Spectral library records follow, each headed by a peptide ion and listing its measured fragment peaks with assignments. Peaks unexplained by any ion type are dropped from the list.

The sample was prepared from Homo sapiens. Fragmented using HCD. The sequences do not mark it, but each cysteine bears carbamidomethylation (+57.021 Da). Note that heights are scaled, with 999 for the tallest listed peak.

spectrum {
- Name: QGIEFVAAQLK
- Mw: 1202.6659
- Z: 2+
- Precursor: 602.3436
120.082 / 116 = imm. F
129.103 / 264 = y1-H2O
130.087 / 106 = y1-NH3
143.081 / 68 = internal AA
143.119 / 83 = internal GI-CO
147.113 / 135 = y1
168.078 / 589 = b2-H2O
169.062 / 80 = b2-NH3
171.114 / 69 = internal GI
186.089 / 89 = b2
200.105 / 112 = internal AQ
243.135 / 392 = internal IE
260.199 / 304 = y2
271.141 / 141 = internal AAQ
281.163 / 71 = b3-H2O
282.146 / 610 = b3-NH3
299.174 / 422 = b3
388.260 / 83 = y3
410.206 / 128 = b4-H2O
411.192 / 378 = b4-NH3
459.295 / 342 = y4
530.333 / 999 = y5
557.273 / 295 = b5-H2O
629.405 / 648 = y6
656.345 / 270 = b6-H2O
727.381 / 255 = b7-H2O
776.467 / 602 = y7
905.508 / 466 = y8
926.480 / 297 = b9-H2O
}
Conf.: 0.99

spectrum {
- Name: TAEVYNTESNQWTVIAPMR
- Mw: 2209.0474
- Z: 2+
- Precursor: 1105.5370
136.077 / 36 = imm. Y
145.098 / 81 = a2
173.093 / 202 = b2
175.120 / 101 = y1
183.114 / 22 = internal TV-H2O
201.090 / 22 = internal AE
201.125 / 34 = internal TV
216.100 / 29 = internal NT
229.119 / 42 = internal EV
235.145 / 18 = internal VY-CO
263.141 / 19 = internal VY
274.142 / 17 = a3
278.115 / 39 = internal YN
284.126 / 30 = b3-H2O
300.158 / 38 = internal AEV
302.136 / 471 = b3
306.161 / 22 = y2
373.210 / 80 = a4
379.164 / 31 = internal YNT
383.195 / 35 = b4-H2O
386.188 / 43 = y3-NH3
401.205 / 187 = b4
403.215 / 721 = y3
457.223 / 30 = y4-NH3
474.252 / 999 = y4
536.276 / 32 = a5
546.260 / 48 = b5-H2O
564.272 / 56 = b5
587.337 / 382 = y5
660.306 / 30 = b6-H2O
661.288 / 31 = b6-NH3
678.317 / 28 = b6
686.405 / 194 = y6
761.352 / 28 = b7-H2O
762.342 / 32 = b7-NH3
779.361 / 34 = b7
787.454 / 241 = y7
890.393 / 24 = b8-H2O
891.379 / 27 = b8-NH3
896.931 / 25 = y15-NH3 2+
908.401 / 19 = b8
973.535 / 186 = y8
978.418 / 19 = b9-NH3
1101.596 / 76 = y9
1215.637 / 91 = y10
1220.525 / 18 = b11-NH3
1237.547 / 35 = b11
1302.670 / 234 = y11
1431.715 / 165 = y12
1515.736 / 19 = y13-NH3
1532.762 / 136 = y13
1628.791 / 17 = y14-H2O
1629.793 / 54 = y14-NH3
1646.809 / 146 = y14
1792.851 / 33 = y15-NH3
1809.872 / 95 = y15
}
Conf.: 0.99